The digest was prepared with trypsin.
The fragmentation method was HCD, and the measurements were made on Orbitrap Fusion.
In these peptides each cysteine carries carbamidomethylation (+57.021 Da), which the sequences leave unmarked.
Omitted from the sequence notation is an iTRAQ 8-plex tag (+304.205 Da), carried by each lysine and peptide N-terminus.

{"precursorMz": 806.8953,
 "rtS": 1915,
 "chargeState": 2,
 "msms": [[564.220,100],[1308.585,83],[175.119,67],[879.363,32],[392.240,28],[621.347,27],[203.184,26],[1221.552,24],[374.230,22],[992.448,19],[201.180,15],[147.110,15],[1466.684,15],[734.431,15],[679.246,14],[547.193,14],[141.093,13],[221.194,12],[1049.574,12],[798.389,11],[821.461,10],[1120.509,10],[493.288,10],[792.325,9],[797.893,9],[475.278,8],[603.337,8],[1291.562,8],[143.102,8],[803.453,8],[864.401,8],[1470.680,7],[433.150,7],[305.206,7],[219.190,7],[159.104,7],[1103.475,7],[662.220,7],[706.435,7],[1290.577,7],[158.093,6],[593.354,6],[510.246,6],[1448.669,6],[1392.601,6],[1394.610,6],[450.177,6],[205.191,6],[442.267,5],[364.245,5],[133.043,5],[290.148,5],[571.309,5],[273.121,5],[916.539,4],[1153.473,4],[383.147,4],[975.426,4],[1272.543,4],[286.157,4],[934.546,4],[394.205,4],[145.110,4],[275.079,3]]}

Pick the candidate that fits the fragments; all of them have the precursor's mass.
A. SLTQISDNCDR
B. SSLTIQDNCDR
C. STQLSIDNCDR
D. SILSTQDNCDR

C

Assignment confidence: 0.99
Peak assignments:
Imm-C(cam)	133.043
y1-NH3	158.093
y1	175.119
y2-NH3	273.121
internal NC	275.079
y2	290.148
a1	364.245
b1	392.240
y3-NH3	433.150
internal QLSI	442.267
y3	450.177
b2-H2O	475.278
b2	493.288
y4-NH3	547.193
y4	564.220
a3	593.354
b3-H2O	603.337
b3	621.347
y5-NH3	662.220
y5	679.246
a4	706.435
b4	734.431
y6	792.325
precursor-H2O++	797.893
precursor-NH3++	798.389
b5-H2O	803.453
b5	821.461
y7	879.363
b6-H2O	916.539
b6	934.546
y8-NH3	975.426
y8	992.448
b7	1049.574
y9-NH3	1103.475
y9	1120.509
y10	1221.552